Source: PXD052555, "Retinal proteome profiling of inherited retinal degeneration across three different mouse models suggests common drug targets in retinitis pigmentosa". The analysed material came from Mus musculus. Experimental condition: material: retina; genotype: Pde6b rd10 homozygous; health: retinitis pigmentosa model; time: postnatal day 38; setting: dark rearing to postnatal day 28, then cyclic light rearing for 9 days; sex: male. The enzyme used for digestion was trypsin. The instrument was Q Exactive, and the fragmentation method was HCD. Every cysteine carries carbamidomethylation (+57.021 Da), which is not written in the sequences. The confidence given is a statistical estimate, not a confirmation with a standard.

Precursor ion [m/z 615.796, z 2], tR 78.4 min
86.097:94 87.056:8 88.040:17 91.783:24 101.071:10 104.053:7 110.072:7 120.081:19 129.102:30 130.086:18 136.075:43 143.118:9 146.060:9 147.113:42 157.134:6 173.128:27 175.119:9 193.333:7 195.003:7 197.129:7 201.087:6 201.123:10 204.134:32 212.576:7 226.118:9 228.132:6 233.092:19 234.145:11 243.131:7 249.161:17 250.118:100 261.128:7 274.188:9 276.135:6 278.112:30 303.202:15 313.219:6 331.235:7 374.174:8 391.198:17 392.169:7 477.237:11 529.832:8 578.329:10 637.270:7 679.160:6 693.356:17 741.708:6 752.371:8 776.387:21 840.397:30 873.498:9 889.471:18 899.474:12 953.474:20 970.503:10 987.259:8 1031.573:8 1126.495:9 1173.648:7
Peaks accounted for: [(147.113, "y1 +K"), (204.134, "y2 +G"), (303.202, "y3 +V"), (578.329, "y5 +FQ"), (693.356, "y6 +D"), (840.397, "y7 +M[Oxidation]"), (953.474, "y8 +I"), (477.237, "y8^2+"), (278.112, "b2 +NY"), (391.198, "b3 +I"), (129.102, "y1-18"), (130.086, "y1-17"), (776.387, "y7-64"), (889.471, "y8-64"), (374.174, "b3-17"), (87.056, "a1"), (250.118, "a2"), (228.132, "internal QV"), (261.128, "internal IM[Oxidation]"), (276.135, "internal FQ"), (86.097, "Imm-L/I"), (88.040, "Imm-D"), (101.071, "Imm-Q"), (104.053, "Imm-M"), (120.081, "Imm-F"), (136.075, "Imm-Y")]
Possible peptides: {"NYIM[Oxidation]DFQVGK": "high, 99%"}
Calculated monoisotopic mass: 1229.5751 Da | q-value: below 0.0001 | Precursor neutral mass: 1229.577 Da